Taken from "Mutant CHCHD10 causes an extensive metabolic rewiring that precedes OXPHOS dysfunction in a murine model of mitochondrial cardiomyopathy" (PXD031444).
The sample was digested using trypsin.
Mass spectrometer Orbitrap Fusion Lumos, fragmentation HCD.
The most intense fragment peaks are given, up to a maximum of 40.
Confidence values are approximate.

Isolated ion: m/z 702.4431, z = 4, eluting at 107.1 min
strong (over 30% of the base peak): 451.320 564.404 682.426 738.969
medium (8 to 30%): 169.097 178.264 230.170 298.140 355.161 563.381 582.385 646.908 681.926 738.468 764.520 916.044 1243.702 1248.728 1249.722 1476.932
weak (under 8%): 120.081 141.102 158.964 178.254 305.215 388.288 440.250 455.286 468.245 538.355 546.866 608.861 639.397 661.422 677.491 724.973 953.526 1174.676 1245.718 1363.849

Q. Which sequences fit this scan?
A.
1) [TMTpro]-K[TMTpro]IEIAEAIPAEGLVSILK[TMTpro], very high

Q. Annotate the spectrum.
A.
  141.102 internal PA-CO
  169.097 internal PA
  298.140 internal PAE
  305.215 intact tag
  355.161 internal PAEG
  451.320 y1
  468.245 internal PAEGL
  538.355 b4-NH3 2+
  546.866 b4 2+
  564.404 y2
  582.385 b5 2+
  646.908 b6 2+
  677.491 y3
  682.426 b7 2+
  738.969 b8 2+
  764.520 y4
  916.044 b12 2+
  1363.849 b7
  1476.932 b8